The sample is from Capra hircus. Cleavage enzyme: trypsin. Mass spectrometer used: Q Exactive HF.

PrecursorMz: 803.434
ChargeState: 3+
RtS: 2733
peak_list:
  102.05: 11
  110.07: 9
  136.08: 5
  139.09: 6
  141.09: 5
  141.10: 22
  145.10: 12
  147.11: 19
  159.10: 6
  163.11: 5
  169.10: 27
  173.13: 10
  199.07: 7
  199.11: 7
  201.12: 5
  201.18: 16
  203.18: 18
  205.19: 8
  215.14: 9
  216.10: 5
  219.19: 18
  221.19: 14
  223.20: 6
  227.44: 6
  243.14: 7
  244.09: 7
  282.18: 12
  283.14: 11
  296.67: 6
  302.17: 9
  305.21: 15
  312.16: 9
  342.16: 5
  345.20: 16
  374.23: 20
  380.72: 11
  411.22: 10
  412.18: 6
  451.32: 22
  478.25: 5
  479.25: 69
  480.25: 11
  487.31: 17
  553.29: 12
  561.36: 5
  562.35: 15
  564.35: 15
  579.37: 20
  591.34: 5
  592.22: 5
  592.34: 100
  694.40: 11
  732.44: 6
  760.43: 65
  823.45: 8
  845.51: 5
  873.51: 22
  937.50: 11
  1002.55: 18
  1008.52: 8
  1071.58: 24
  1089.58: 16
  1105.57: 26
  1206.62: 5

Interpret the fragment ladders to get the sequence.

At charge 3+, a precursor m/z of 803.434 gives a neutral mass of 2407.280 Da.

y series, C-terminal end first, starting from the mass of water plus a proton (19.018):
y1 451.32: +432.30 = K(+304.21)
y2 579.37: +128.05 = Q
y3 694.40: +115.03 = D
y4 823.45: +129.05 = E
y5 937.50: +114.05 = N
y6 1008.52: +71.02 = A
y7 1105.57: +97.05 = P
y8 1206.62: +101.05 = T
Gap between the last y ion and the whole peptide (MH+): 1201.67 = a gap (residues unknown)

b ions, from the N-terminus, starting at a proton (1.007):
b 479.25: +478.24 = a gap (residues unknown)
b 592.34: +113.09 = L/I
b 760.43: +168.09 = a gap consistent with A + P
b 873.51: +113.08 = L/I
b 1002.55: +129.04 = E
b 1089.58: +87.03 = S

From b 1089.58, y 1206.62 and the neutral mass: 113.09 = L/I

So far the sequence reads (478.24 Da)L(168.09 Da)LESLTPANEDQK[+304.2054], with masses in place of the unread parts. Any L could be I.

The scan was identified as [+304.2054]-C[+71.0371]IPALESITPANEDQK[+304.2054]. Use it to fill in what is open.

Gap 478.24 -> [+304.2054]-C[+71.0371] (478.252)
Gap 168.09 -> PA (168.090)
Calculated mass 2407.288 Da; observed 2407.280 Da.

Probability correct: 90%
Marked peaks:
102.05,imm E
169.10,internal PA
173.13,internal SI-CO
199.11,internal TP
201.12,internal SI
215.14,internal IT
216.10,internal NE-CO
244.09,internal NE
282.18,internal IPA
283.14,internal PAN
302.17,internal SIT
411.22,internal PALE
412.18,internal PANE
451.32,y1
479.25,b1
553.29,y7++
561.36,y2-H2O
562.35,y2-NH3
564.35,a2
579.37,y2
592.34,b2
694.40,y3
732.44,a4
760.43,b4
823.45,y4
873.51,b5
937.50,y5
1002.55,b6
1008.52,y6
1071.58,b7-H2O
1089.58,b7
1105.57,y7
1206.62,y8